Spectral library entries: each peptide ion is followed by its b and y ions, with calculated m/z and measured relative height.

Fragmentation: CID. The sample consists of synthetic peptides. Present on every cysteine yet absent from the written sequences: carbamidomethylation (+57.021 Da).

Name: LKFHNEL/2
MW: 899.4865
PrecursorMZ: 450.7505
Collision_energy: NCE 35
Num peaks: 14
132.102 20 y(1)
242.186 160 b(2)
261.145 20 y(2)
320.682 60 b(5) 2+
375.187 140 y(3)
385.203 999 b(6) 2+
389.255 60 b(3)
394.208 390 y(6) 2+
512.246 110 y(4)
526.314 310 b(4)
640.357 70 b(5)
659.315 729 y(5)
769.399 100 b(6)
787.410 130 y(6)

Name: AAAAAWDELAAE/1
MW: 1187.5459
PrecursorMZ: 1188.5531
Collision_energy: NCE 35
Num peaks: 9
542.272 30 b(6)
657.299 40 b(7)
786.342 80 b(8)
833.368 50 y(7)
899.426 619 b(9)
904.405 20 y(8)
970.463 999 b(10)
1041.500 989 b(11)
1046.479 30 y(10)

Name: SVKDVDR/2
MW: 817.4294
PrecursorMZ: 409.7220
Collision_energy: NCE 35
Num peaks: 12
175.119 150 y(1)
187.108 80 b(2)
290.146 30 y(2)
315.203 20 b(3)
316.672 999 y(5) 2+
366.206 80 y(6) 2+
389.214 150 y(3)
430.230 90 b(4)
504.241 500 y(4)
529.298 20 b(5)
632.336 539 y(5)
644.325 140 b(6)

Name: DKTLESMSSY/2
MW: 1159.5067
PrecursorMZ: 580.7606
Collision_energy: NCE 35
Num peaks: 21
182.081 396 y(1)
244.129 143 b(2)
269.113 365 y(2)
337.671 16 b(6) 2+
345.177 79 b(3)
356.145 745 y(3)
403.192 16 b(7) 2+
446.708 48 b(8) 2+
458.261 460 b(4)
487.186 301 y(4)
490.224 619 b(9) 2+
523.247 48 y(9) 2+
574.218 63 y(5)
587.304 444 b(5)
674.336 301 b(6)
703.260 476 y(6)
805.376 999 b(7)
816.344 95 y(7)
892.408 523 b(8)
917.392 333 y(8)
979.440 824 b(9)

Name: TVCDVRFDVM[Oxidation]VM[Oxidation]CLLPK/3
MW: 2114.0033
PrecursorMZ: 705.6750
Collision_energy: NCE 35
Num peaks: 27
244.166 70 y(2)
357.250 40 y(3)
476.181 20 b(4)
512.255 30 y(8) 2+
546.761 10 b(9) 2+
561.790 30 y(9) 2+
575.249 20 b(5)
620.278 80 b(10) 2+
630.364 60 y(5)
669.813 70 b(11) 2+
692.837 10 y(11) 2+
731.350 20 b(6)
743.330 40 b(12) 2+
770.888 70 y(12) 2+
777.400 70 y(6)
820.422 80 y(13) 2+
823.346 40 b(13) 2+
876.468 50 y(7)
878.419 140 b(7)
879.888 160 b(14) 2+
936.430 549 b(15) 2+
957.951 999 y(15) 2+
984.956 30 b(16) 2+
993.446 20 b(8)
1023.504 20 y(8)
1092.514 20 b(9)
1122.572 10 y(9)

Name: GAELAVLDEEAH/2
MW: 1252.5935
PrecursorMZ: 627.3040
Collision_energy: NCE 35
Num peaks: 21
227.114 30 y(2)
258.108 50 b(3)
356.156 100 y(3)
357.159 20 y(6) 2+
371.193 110 b(4)
442.230 460 b(5)
485.199 170 y(4)
498.753 30 y(9) 2+
541.298 699 b(6)
563.275 100 y(10) 2+
598.793 170 y(11) 2+
600.226 999 y(5)
654.382 719 b(7)
713.310 969 y(6)
769.409 150 b(8)
812.378 779 y(7)
883.416 410 y(8)
898.452 110 b(9)
996.500 90 y(9)
1027.494 60 b(10)
1098.531 40 b(11)

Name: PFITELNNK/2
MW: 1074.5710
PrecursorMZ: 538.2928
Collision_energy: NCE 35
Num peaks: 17
244.645 20 y(4) 2+
245.128 659 b(2)
261.156 40 y(2)
358.213 250 b(3)
375.199 120 y(3)
416.232 20 y(7) 2+
459.260 100 b(4)
488.283 230 y(4)
489.766 60 y(8) 2+
588.303 120 b(5)
617.325 210 y(5)
701.387 120 b(6)
718.373 819 y(6)
815.430 50 b(7)
831.457 999 y(7)
929.473 20 b(8)
978.525 160 y(8)

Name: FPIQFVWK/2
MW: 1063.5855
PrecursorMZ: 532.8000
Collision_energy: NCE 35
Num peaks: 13
245.128 189 b(2)
333.192 216 y(2)
358.213 81 b(3)
410.739 162 y(6) 2+
432.261 81 y(3)
486.271 81 b(4)
579.329 324 y(4)
633.340 54 b(5)
707.388 621 y(5)
732.408 216 b(6)
820.472 999 y(6)
917.524 324 y(7)
918.487 270 b(7)

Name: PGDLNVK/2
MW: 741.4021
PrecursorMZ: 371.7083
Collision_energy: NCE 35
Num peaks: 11
147.113 130 y(1)
155.081 90 b(2)
246.181 50 y(2)
270.108 190 b(3)
360.224 60 y(3)
383.193 40 b(4)
473.308 210 y(4)
497.235 100 b(5)
588.335 350 y(5)
596.304 160 b(6)
645.357 999 y(6)

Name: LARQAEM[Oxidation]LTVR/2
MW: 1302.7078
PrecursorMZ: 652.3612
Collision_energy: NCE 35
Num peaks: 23
274.187 82 y(2)
341.230 247 b(3)
375.235 103 y(3)
408.705 31 b(7) 2+
418.221 10 y(7) 2+
465.247 21 b(8) 2+
469.288 82 b(4)
482.250 21 y(8) 2+
488.319 124 y(4)
515.771 93 b(9) 2+
540.325 93 b(5)
560.301 144 y(9) 2+
565.305 62 b(10) 2+
595.819 82 y(10) 2+
635.354 999 y(5)
669.368 762 b(6)
764.397 124 y(6)
816.403 93 b(7)
835.434 175 y(7)
929.487 103 b(8)
963.493 319 y(8)
1030.535 134 b(9)
1129.603 381 b(10)

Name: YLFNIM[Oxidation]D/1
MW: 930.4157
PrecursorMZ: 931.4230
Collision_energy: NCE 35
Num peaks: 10
277.155 20 b(2)
281.080 70 y(2)
394.164 130 y(3)
424.223 40 b(3)
508.207 140 y(4)
538.266 210 b(4)
651.350 999 b(5)
655.276 420 y(5)
768.360 20 y(6)
798.385 539 b(6)

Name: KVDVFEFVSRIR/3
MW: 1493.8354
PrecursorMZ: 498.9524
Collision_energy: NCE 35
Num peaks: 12
343.198 20 b(3)
389.240 110 y(6) 2+
442.266 10 b(4)
453.761 30 y(7) 2+
527.296 110 y(8) 2+
576.830 120 y(9) 2+
589.334 10 b(5)
604.327 20 b(10) 2+
634.343 539 y(10) 2+
660.869 20 b(11) 2+
683.878 999 y(11) 2+
718.377 30 b(6)

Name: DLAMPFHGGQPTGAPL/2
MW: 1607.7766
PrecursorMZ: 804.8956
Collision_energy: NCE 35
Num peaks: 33
229.118 120 b(2)
300.192 100 y(3)
357.213 40 y(4)
431.196 60 b(4)
458.261 20 y(5)
463.713 20 b(9) 2+
467.741 20 y(10) 2+
527.742 40 b(10) 2+
528.249 30 b(5)
541.275 30 y(11) 2+
555.314 310 y(6)
576.269 30 b(11) 2+
589.801 140 y(12) 2+
626.793 70 b(12) 2+
655.303 290 b(13) 2+
675.317 70 b(6)
683.372 90 y(7)
690.822 410 b(14) 2+
739.348 569 b(15) 2+
740.394 350 y(8)
747.382 440 y(15) 2+
797.415 30 y(9)
812.376 30 b(7)
869.397 30 b(8)
926.419 50 b(9)
934.474 60 y(10)
1054.477 440 b(10)
1081.542 40 y(11)
1151.530 20 b(11)
1178.595 280 y(12)
1252.578 110 b(12)
1309.636 60 y(13)
1380.673 999 y(14)